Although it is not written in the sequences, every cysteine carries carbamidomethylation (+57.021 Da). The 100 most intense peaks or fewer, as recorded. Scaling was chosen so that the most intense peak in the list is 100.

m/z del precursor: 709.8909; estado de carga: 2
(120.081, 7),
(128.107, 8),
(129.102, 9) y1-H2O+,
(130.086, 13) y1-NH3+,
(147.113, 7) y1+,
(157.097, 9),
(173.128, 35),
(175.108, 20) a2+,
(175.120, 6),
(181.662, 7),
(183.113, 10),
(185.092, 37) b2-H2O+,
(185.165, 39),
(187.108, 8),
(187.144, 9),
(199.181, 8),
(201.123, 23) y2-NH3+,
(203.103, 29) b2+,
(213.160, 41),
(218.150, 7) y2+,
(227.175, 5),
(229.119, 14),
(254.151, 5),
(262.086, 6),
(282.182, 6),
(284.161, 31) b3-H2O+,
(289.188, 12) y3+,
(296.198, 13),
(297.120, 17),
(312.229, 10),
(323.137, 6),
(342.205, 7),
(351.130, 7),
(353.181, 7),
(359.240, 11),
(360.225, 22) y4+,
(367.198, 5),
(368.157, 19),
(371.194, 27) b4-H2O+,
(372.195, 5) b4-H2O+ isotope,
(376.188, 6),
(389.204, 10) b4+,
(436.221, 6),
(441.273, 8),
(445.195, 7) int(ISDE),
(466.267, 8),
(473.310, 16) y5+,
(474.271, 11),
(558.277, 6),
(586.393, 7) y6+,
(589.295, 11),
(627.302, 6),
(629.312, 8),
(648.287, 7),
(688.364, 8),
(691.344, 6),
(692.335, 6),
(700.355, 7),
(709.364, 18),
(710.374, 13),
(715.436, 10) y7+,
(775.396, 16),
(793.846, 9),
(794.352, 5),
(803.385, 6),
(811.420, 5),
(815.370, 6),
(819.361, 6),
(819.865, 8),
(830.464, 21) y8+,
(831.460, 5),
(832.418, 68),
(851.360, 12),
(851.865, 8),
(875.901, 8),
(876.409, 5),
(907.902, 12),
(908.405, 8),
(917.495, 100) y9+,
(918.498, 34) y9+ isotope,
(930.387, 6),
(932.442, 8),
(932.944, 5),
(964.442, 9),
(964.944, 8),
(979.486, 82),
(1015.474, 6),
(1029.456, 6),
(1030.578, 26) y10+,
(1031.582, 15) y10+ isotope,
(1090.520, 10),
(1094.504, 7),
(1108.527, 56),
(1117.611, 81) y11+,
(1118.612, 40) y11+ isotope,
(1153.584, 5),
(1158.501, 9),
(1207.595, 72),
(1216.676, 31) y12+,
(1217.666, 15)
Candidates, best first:
- TTVSISDEILAAAK, near certain
Mods: none
Calculated monoisotopic mass: 1417.7664 Da
Precursor mass error: +0.6 ppm
Explained intensity: 40%
Bonds covered: 12 of 13
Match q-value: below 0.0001
Protein match: Antitoxin VapB31 (vapB31, O53811)
Protein positions: 3-16
Another precursor seems to contribute: IVVEFGSVDDLAR/2 at m/z 710.38, with 175.120 -> y1+; 213.160 -> b2+; 312.229 -> b3+; 359.240 -> y3+; 441.273 -> b4+; 474.271 -> y4+; 589.295 -> y5+; 688.364 -> y6+; 775.396 -> y7+; 831.460 -> b8+; 832.418 -> y8+; 979.486 -> y9+; 1108.527 -> y10+; 1207.595 -> y11+

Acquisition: The sample analysed here came from Mycobacterium tuberculosis H37Rv. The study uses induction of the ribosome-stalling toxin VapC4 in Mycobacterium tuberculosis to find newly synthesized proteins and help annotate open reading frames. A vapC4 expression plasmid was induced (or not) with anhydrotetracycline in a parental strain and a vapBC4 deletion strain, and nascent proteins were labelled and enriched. Digestion enzyme: trypsin. The instrument used was Orbitrap Eclipse.